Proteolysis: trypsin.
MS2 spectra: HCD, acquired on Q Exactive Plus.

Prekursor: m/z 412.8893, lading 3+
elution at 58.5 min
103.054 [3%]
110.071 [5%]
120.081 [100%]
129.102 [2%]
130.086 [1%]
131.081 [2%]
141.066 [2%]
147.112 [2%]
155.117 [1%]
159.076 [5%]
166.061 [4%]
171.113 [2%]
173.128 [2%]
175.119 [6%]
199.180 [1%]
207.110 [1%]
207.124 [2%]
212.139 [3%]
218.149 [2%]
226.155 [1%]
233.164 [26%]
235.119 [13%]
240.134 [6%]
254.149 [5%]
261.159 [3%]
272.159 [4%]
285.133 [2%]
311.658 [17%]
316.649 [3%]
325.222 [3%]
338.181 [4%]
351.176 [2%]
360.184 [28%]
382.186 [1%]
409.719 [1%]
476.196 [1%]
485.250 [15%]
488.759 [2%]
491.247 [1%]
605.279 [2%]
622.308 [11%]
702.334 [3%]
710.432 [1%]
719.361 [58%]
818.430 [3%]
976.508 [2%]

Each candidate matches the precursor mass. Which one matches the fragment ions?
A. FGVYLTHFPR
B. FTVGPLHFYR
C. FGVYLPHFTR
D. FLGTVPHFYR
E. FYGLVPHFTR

Choice D (FLGTVPHFYR).

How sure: almost certain, 99%
Peak identities: H immonium (110.071), F immonium (120.081), internal GT-CO (131.081), internal GT-H2O (141.066), internal GT (159.076), internal LG (171.113), y1 (175.119), internal PH-CO (207.124), a2 (233.164), internal PH (235.119), internal LGT-H2O (254.149), b2 (261.159), internal LGT (272.159), internal HF (285.133), y4(2+) (311.658), y2 (338.181), y5(2+) (360.184), internal PHF (382.186), y6(2+) (409.719), y3 (485.250), y4-NH3 (605.279), y4 (622.308), y5-NH3 (702.334), y5 (719.361), y6 (818.430), y8 (976.508)